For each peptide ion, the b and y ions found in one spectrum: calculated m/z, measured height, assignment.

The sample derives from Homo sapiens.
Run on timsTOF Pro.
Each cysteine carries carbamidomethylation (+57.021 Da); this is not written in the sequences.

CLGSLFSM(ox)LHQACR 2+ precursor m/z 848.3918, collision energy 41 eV
274.122=49 = b2
331.143=62 = b3
335.150=21 = y2
406.187=54 = y3
418.175=29 = b4
531.260=45 = b5
534.245=100 = y4
671.304=53 = y5
678.328=44 = b6
765.360=16 = b7
784.388=34 = y6
912.395=7 = b8
931.424=38 = y7
1018.456=26 = y8
1025.479=9 = b9
1162.538=14 = b10
1165.524=34 = y9
1278.608=15 = y10
1290.597=9 = b11
1361.634=4 = b12
1365.640=3 = y11
1422.662=11 = y12
1521.665=4 = b13

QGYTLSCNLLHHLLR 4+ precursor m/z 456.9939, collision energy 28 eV
269.677=55 = y4++
288.203=57 = y2
338.206=68 = y5++
349.151=50 = b3
401.287=48 = y3
450.198=64 = b4
508.312=60 = y8++
538.346=100 = y4
563.282=50 = b5
588.327=71 = y9++
631.843=52 = y10++
675.405=87 = y5
688.385=39 = y11++
769.383=50 = b13++
788.489=40 = y6
901.573=42 = y7
1015.616=24 = y8

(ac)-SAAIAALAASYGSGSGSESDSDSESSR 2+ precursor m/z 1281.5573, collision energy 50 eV
201.087=53 = b2
272.124=29 = b3
349.183=53 = y3
385.208=33 = b4
456.245=78 = b5
478.226=41 = y4
527.282=89 = b6
565.258=23 = y5
640.366=73 = b7
680.285=25 = y6
711.404=100 = b8
767.317=29 = y7
782.441=81 = b9
869.473=24 = b10
882.344=29 = y8
969.376=43 = y9
1032.536=33 = b11
1089.557=12 = b12
1098.418=6 = y10
1176.589=31 = b13
1242.472=29 = y12
1329.504=24 = y13
1386.525=30 = y14
1473.557=28 = y15
1530.579=6 = y16
1693.642=11 = y17